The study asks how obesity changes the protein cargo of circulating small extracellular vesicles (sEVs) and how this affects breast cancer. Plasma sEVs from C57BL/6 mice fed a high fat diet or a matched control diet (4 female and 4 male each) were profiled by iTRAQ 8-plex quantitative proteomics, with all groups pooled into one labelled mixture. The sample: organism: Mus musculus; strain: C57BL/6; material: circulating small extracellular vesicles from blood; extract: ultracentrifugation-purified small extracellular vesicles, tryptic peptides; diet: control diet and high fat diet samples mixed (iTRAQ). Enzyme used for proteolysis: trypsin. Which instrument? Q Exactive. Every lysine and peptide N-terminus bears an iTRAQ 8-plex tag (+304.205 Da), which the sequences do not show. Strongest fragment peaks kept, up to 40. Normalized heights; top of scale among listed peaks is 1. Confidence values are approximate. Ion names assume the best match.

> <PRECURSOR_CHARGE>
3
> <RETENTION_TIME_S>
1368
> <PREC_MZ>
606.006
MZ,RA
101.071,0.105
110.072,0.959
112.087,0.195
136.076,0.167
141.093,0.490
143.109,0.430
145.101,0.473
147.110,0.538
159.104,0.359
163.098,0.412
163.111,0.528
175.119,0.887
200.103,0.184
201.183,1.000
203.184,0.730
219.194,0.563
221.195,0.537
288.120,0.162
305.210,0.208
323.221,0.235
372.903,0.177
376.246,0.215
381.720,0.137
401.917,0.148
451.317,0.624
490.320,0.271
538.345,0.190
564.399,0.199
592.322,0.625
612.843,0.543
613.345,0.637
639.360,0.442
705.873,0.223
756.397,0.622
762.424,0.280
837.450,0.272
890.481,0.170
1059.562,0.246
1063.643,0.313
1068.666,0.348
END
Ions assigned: y1 +R (175.119) | y12++ (612.843) | y14++ +AN(+0.98) (705.873) | b3 +TAN(+0.98) (592.322) | b5 +LG (762.424) | b7 +AG (890.481) | y5-NH3 (639.360) | AGA internal (200.103) | Q immonium (101.071) | R-NH3 immonium (112.087) | cleaved tag (305.210) | y12++ 13C (613.345)
Best candidate: TAN(+0.98)LGAGAAQPLRDR, fair